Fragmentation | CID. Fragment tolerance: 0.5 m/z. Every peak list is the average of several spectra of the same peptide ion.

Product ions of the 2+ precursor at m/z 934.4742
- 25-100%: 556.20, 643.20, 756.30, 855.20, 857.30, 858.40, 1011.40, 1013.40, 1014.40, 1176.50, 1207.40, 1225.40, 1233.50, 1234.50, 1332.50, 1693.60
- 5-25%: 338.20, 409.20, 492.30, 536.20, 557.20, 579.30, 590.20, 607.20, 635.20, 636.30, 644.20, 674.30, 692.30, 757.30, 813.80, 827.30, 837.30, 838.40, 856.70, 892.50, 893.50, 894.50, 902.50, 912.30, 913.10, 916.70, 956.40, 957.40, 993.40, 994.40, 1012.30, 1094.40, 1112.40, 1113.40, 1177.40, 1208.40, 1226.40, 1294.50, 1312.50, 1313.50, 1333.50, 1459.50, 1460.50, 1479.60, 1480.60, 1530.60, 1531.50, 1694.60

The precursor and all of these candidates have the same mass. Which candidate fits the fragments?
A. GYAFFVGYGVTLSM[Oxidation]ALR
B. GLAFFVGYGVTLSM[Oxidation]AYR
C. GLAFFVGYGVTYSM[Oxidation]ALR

Answer: B

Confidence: confident
Labelled peaks:
409.20  y3
536.20  b5
556.20  y4
557.20  y4 13C
607.20  a6
635.20  b6
636.30  b6 13C
643.20  y5
644.20  y5 13C
674.30  b7-H2O
692.30  b7
756.30  y6
757.30  y6 13C
813.80  y14²⁺
827.30  a8
837.30  b8-H2O
838.40  b8-H2O 13C
855.20  b8
857.30  y7
858.40  y7 13C
912.30  b9
956.40  y8
957.40  y8 13C
993.40  b10-H2O
994.40  b10-H2O 13C
1011.40  b10
1012.30  b10 13C
1013.40  y9
1014.40  y9 13C
1094.40  b11-H2O
1112.40  b11
1113.40  b11 13C
1176.50  y10
1177.40  y10 13C
1225.40  b12
1226.40  b12 13C
1233.50  y11
1234.50  y11 13C
1294.50  b13-H2O
1312.50  b13
1313.50  b13 13C
1332.50  y12
1333.50  y12 13C
1459.50  b14
1460.50  b14 13C
1479.60  y13
1480.60  y13 13C
1530.60  b15
1531.50  b15 13C
1693.60  b16
1694.60  b16 13C